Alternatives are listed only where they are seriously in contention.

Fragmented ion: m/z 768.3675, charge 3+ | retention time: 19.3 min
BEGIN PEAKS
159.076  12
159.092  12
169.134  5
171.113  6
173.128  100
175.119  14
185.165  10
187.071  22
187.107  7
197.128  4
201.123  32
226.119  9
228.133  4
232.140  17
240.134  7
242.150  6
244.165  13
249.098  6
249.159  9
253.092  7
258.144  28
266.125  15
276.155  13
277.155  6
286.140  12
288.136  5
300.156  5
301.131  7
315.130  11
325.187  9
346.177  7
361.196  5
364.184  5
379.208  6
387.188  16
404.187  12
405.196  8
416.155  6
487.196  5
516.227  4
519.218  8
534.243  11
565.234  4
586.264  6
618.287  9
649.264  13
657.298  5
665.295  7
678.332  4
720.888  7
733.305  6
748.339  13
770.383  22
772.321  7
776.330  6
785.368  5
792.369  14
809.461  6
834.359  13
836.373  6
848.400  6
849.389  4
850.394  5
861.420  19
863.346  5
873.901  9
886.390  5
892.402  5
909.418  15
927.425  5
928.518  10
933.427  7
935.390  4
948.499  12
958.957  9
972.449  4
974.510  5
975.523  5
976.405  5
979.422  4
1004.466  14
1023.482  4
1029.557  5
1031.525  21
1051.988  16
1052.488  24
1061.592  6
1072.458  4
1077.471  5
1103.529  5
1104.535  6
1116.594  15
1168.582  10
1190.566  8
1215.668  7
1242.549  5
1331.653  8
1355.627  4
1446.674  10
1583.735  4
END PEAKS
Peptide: SLGEVAYHDYHGILVDEEEK (high)
Theoretical neutral mass: 2302.0754 Da
Precursor error: +2.3 ppm
Explained intensity: 51%
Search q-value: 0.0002
Organism: Homo sapiens
Stretches of unproven order: S1-L2, E19-K20
Assigned peaks:
159.08	internal GE-CO
171.11	internal LG
173.13	a2
187.07	internal GE
201.12	b2
240.13	b3-H2O
253.09	internal HD
258.14	b3
276.16	y2
286.14	internal GEV
300.16	internal LGE
301.13	internal YH
387.19	b4
405.20	y3
416.16	internal YHD
487.20	internal AYHD
516.23	y4-H2O
534.24	y4
649.26	y5
665.30	b12²⁺
748.34	y6
792.37	y13²⁺
861.42	y7
873.90	y14²⁺
909.42	y15²⁺
958.96	y16²⁺
972.45	b9
974.51	y8
1023.48	y17²⁺
1031.53	y9
1051.99	y18²⁺
1052.49	y18²⁺+i
1168.58	y10
1331.65	y11
1446.67	y12
1583.74	y13

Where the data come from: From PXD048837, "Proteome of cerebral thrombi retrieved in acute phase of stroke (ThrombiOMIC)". Organism(s): Homo sapiens. Sample details: material: cerebral thrombus; clinical group: acute ischemic stroke with large vessel occlusion; treatment: mechanical thrombectomy; extract: gel portion 130-40 kDa, in-gel tryptic digest. Digestion was done with trypsin. Instrument: Q Exactive (fragmentation by HCD).